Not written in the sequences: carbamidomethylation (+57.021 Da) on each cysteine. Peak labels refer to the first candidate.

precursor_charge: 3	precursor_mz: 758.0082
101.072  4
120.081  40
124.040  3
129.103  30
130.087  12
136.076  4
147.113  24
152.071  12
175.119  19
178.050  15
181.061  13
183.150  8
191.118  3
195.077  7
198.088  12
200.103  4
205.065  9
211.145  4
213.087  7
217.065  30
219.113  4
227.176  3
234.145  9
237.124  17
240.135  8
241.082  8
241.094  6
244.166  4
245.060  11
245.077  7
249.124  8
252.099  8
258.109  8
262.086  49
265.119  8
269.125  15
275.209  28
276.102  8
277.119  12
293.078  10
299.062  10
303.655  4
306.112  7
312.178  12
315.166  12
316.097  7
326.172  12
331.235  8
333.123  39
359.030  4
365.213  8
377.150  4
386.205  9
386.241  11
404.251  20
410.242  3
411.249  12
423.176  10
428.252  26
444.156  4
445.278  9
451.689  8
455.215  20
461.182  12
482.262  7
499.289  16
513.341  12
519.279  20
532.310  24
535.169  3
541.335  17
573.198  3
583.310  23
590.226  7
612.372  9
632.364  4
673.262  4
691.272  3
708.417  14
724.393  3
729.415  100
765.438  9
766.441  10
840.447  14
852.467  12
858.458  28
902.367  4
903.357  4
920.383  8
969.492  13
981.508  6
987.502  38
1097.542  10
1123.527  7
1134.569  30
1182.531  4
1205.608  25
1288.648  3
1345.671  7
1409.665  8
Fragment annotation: 147.11 = y1 +K; 275.21 = y2 +K; 404.25 = y3 +E; 519.28 = y4 +D; 632.36 = y5 +I; 729.42 = y6 +P; 365.21 = y6(2+); 858.46 = y7 +E; 987.50 = y8 +E; 1134.57 = y9 +F; 1205.61 = y10 +A; 1409.67 = y12 +GM[Oxidation]; 262.09 = b2 +M[Oxidation]N; 333.12 = b3 +A; 461.18 = b4 +Q; 590.23 = b5 +E; 691.27 = b6 +T; 920.38 = b9 +ATG; 129.10 = y1-18; 130.09 = y1-17; 386.24 = y3-18; 840.45 = y7-18; 969.49 = y8-18; 1288.65 = y11-64; 1345.67 = y12-64; 198.09 = b2-64; 245.06 = b2-17; 269.13 = b3-64; 316.10 = b3-17; 444.16 = b4-17; 573.20 = b5-17; 673.26 = b6-18; 902.37 = b9-18; 903.36 = b9-17; 183.15 = internal-PI-28; 191.12 = internal-AF-28; 200.10 = internal-AQ; 205.07 = internal-GM[Oxidation]; 211.15 = internal-PI; 219.11 = internal-AF; 245.08 = internal-DE; 249.12 = internal-FE-28; 258.11 = internal-QE; 276.10 = internal-GM[Oxidation]A; 277.12 = internal-FE; 306.11 = internal-TGM[Oxidation]; 326.17 = internal-PID; 377.15 = internal-ATGM[Oxidation]; 455.22 = internal-EPID; 583.31 = internal-PIDEK; 101.07 = imm. Q; 120.08 = imm. F
Top candidate: M[Oxidation]NAQETATGM[Oxidation]AFEEPIDEKK
Conf.: 99%
Other possibilities: none
Modified residues: oxidation on M1 and oxidation on M10
Molecular formula: C94H150N24O37S2
Calculated monoisotopic mass: 2271.0035 Da
Error: -0.3 ppm
Intensity explained: 62%
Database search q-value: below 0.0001
Measured neutral mass: 2271.003 Da
Order not shown by the fragments: M1-N2, A7-T8

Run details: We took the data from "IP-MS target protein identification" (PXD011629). The sample: material: SDS-PAGE gel band of immunoprecipitate; treatment: immunoprecipitation with monoclonal antibody; extract: antibody pull-down, in-gel digest. Protease used: trypsin. Fragmentation was carried out by HCD.